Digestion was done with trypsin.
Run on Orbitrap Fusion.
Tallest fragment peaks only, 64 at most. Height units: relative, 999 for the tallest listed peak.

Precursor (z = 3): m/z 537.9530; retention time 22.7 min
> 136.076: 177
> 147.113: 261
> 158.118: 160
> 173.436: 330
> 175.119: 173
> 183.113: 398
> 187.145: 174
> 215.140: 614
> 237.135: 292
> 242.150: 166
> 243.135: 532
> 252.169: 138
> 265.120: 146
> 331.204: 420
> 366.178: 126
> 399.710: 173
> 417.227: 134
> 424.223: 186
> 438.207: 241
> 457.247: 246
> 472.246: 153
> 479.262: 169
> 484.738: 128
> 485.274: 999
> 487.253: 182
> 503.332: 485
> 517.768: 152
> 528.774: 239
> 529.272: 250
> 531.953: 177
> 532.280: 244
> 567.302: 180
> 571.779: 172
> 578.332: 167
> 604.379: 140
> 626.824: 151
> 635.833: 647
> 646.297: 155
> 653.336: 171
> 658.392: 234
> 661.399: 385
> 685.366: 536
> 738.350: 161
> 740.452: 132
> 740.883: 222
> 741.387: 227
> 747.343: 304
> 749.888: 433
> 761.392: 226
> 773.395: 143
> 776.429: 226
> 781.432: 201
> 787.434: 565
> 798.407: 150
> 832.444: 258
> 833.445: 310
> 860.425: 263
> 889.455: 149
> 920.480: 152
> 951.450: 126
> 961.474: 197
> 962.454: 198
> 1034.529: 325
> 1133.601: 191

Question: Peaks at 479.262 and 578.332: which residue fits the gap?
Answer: Taking the difference yields 99.070, in agreement with valine (V), residue mass 99.068.

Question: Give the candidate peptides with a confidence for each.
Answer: IEVHVNSGDGTSLRK
Confidence: confident, 99%
Not ruled out: none

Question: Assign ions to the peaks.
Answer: y1 147.11, y4 503.33, y4²⁺ 252.17, y5 604.38, y6 661.40, y6²⁺ 331.20, y7 776.43, y8 833.45, y8²⁺ 417.23, y9 920.48, y10 1034.53, y10²⁺ 517.77, y11 1133.60, y11²⁺ 567.30, y12²⁺ 635.83, y12³⁺ 424.22, y13²⁺ 685.37, y13³⁺ 457.25, y14²⁺ 749.89, b2 243.14, b4 479.26, b5 578.33, b9 951.45, y12-H2O²⁺ 626.82, y14-H2O²⁺ 740.88, b7-H2O 761.39, a2 215.14, prec-H2O³⁺ 531.95, prec-NH3³⁺ 532.28, int(VH) 237.14, int(EVH) 366.18, int(HVNS) 438.21, y14-H2O²⁺ 13C 741.39